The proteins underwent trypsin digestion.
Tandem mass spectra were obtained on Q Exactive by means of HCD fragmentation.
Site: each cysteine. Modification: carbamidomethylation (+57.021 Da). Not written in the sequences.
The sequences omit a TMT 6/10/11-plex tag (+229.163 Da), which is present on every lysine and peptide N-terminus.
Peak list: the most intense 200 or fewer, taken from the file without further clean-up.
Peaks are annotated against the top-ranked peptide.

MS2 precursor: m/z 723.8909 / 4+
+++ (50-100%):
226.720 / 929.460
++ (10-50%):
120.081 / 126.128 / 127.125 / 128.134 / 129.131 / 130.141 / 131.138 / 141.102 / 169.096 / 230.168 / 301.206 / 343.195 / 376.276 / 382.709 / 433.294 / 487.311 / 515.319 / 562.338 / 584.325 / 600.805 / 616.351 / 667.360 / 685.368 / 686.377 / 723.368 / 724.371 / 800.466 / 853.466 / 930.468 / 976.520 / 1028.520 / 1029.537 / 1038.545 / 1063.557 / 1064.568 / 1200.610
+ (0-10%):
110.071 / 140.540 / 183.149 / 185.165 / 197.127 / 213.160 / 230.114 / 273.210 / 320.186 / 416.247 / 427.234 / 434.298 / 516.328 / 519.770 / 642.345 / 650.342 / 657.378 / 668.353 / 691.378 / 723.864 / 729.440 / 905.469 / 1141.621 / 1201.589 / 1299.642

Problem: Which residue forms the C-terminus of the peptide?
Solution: K = lysine.

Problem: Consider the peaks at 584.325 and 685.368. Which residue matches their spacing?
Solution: The two peaks differ by 101.043; this matches threonine (T), residue mass 101.048.

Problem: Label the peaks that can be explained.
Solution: H immonium = 110.07 | tag reporter = 126.13 | tag reporter = 127.13 | tag reporter = 128.13 | tag reporter = 129.13 | tag reporter = 130.14 | tag reporter = 131.14 | intact tag = 230.17 | a1+ = 273.21 | b1+ = 301.21 | y1+ = 376.28 | y2+ = 433.29 | y2+ M+1 = 434.30 | y3+ = 562.34 | b4+ = 584.33 | y9++ = 600.81 | y10++ = 650.34 | a5+ = 657.38 | b5-H2O+ = 667.36 | b5-H2O+ M+1 = 668.35 | b5+ = 685.37 | b5+ M+1 = 686.38 | b7+ = 853.47 | y6+ = 905.47 | y7+ = 976.52 | b10+ = 1038.55 | y8+ = 1063.56 | y8+ M+1 = 1064.57 | y9+ = 1200.61 | y10+ = 1299.64

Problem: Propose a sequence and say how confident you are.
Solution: APEGTPAAGGMLVVIVHSAEDVEGK
Match confidence: secure

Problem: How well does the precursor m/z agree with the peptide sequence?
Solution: The m/z calculates to 723.8940, so the error is -4.3 ppm.